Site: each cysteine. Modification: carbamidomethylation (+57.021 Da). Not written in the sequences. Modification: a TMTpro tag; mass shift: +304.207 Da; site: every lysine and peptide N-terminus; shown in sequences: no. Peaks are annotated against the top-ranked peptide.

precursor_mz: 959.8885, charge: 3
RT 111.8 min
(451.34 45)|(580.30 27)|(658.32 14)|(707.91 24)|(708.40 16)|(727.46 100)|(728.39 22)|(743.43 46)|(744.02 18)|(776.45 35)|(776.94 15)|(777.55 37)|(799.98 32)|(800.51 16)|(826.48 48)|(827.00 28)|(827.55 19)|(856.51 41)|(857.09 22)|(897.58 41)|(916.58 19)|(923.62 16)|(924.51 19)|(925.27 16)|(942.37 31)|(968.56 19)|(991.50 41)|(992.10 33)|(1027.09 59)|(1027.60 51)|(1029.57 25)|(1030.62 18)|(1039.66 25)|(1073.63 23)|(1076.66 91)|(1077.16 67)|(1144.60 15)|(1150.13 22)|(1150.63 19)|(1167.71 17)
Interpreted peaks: y1 +K at 451.34, y4 +PDL at 776.45, y5 +F at 923.62, b6 at 916.58, b7 +L at 1029.57, b12 2+ at 776.94, b13 2+ +V at 826.48, b5-NH3 at 800.51, b7 isotope at 1030.62
Peptide candidates:
  NGVELVLPVDVLVSTDFPDLK (prob. 90%)
Molecular formula: C120[13C]14H219N25[15N]4O39 | Precursor mass error: +1.4 ppm | Share of listed intensity explained: 19% | Bond coverage: 7 of 20 | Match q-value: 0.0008 | Taxon: Streptomyces formicae | Observed mass: 2876.644 Da

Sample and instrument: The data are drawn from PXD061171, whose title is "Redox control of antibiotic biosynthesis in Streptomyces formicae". This one is from Streptomyces formicae. Experimental condition: material: whole-cell biomass; medium: SFM agar; time: 5 days growth. The digest was prepared with trypsin. The peptide ions were fragmented by CID; the mass spectrometer was Orbitrap Eclipse. Fragment m/z values are accurate only to about 0.5.